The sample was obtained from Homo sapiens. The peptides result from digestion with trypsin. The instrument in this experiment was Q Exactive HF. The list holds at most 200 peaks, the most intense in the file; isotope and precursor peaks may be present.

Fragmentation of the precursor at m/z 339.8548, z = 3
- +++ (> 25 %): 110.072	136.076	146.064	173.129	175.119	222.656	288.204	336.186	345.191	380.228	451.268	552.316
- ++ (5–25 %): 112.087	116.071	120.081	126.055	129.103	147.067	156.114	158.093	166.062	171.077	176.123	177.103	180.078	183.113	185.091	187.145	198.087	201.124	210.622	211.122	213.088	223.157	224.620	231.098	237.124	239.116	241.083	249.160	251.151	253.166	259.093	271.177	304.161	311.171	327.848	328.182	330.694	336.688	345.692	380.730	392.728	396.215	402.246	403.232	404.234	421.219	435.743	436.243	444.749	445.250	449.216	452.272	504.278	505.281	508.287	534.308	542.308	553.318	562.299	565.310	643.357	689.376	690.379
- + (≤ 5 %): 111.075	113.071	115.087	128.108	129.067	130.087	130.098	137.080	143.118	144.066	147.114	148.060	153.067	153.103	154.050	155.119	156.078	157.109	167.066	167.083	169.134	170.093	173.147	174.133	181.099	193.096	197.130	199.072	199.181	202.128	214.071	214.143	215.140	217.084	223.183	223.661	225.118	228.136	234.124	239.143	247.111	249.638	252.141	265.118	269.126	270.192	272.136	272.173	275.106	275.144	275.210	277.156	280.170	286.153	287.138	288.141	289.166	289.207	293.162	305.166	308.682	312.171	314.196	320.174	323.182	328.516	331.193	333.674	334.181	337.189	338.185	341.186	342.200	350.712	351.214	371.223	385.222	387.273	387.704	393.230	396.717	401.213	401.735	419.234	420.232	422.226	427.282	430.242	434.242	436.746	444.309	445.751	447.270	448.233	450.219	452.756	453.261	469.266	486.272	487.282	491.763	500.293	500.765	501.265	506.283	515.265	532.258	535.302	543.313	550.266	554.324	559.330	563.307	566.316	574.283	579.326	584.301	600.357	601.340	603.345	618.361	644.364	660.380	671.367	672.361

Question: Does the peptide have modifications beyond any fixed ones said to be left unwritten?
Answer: No, none.

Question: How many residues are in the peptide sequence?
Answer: 8 residues in total.

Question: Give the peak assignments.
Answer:
175.119,y1
288.204,y2
451.268,y3
552.316,y4
689.376,y5
345.191,y5 2+
401.735,y6 2+
445.250,y7 2+
157.109,y1-H2O
158.093,y1-NH3
270.192,y2-H2O
271.177,y2-NH3
434.242,y3-NH3
534.308,y4-H2O
671.367,y5-H2O
336.186,y5-H2O 2+
392.728,y6-H2O 2+
198.087,b2-H2O
199.072,b2-NH3
311.171,b3-H2O
448.233,b4-H2O
449.216,b4-NH3
224.620,b4-H2O 2+
550.266,b5-NH3
275.144,b5-H2O 2+
334.181,prec-NH3 3+
173.129,internal SL-CO
183.113,internal SL-H2O
201.124,internal SL
211.122,internal HT-CO
223.157,internal LH-CO
237.124,internal TY-CO
239.116,internal HT
247.111,internal TY-H2O
249.160,internal YL-CO
251.151,internal LH
265.118,internal TY
277.156,internal YL
320.174,internal SLH-H2O
338.185,internal SLH
515.265,internal LHTY
110.072,imm H
112.087,imm R-NH3
136.076,imm Y
111.075,imm H 13C
137.080,imm Y 13C
174.133,internal SL-CO 13C
176.123,y1 13C
202.128,internal SL 13C
289.207,y2 13C
312.171,b3-H2O 13C
336.688,y5-H2O 2+ 13C
337.189,y5-H2O 2+ 13C2
345.692,y5 2+ 13C
393.230,y6-H2O 2+ 13C
445.751,y7 2+ 13C
450.219,b4-NH3 13C
452.272,y3 13C
553.318,y4 13C
554.324,y4 13C2
690.379,y5 13C

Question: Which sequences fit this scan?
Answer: QSLHTYLR, 99%

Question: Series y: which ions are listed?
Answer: y1, y2, y3, y4, y5, y6 and y7.